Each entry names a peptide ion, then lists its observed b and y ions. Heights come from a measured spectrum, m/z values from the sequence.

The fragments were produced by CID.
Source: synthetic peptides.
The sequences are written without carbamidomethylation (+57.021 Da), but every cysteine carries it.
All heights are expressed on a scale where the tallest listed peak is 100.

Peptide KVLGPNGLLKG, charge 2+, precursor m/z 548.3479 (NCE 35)
204.134 17 y2
228.171 9 b2
317.218 6 y3
341.255 14 b3
349.713 2 y7^2
390.242 1 b8^2
398.276 7 b4
430.302 3 y4
434.766 10 y9^2
446.784 3 b9^2
484.300 4 y10^2
487.324 5 y5
495.329 3 b5
510.832 6 b10^2
601.367 1 y6
609.372 4 b6
666.393 6 b7
698.420 19 y7
755.441 56 y8
779.477 26 b8
868.525 100 y9
892.561 89 b9
967.594 43 y10

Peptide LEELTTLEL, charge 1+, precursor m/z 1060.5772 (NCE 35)
372.177 8 b3
475.276 2 y4
485.261 6 b4
576.324 8 y5
586.308 14 b5
687.356 33 b6
689.408 5 y6
800.440 100 b7
818.451 5 y7
929.483 93 b8
947.493 6 y8

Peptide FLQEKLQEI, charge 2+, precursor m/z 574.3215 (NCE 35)
261.160 32 b2
389.218 18 b3
444.245 33 y7^2
500.787 22 y8^2
502.287 8 y4
508.774 83 b8^2
518.261 22 b4
630.382 14 y5
646.356 9 b5
759.425 47 y6
887.499 100 b7
1000.567 2 y8
1016.541 14 b8

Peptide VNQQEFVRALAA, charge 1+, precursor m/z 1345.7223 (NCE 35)
470.236 4 b4
501.314 9 y5
599.278 6 b5
600.383 11 y6
746.347 11 b6
747.451 81 y7
845.415 12 b7
876.494 13 y8
1001.516 100 b8
1004.552 17 y9
1072.553 24 b9
1132.611 25 y10
1185.637 31 b10
1246.654 10 y11
1256.675 96 b11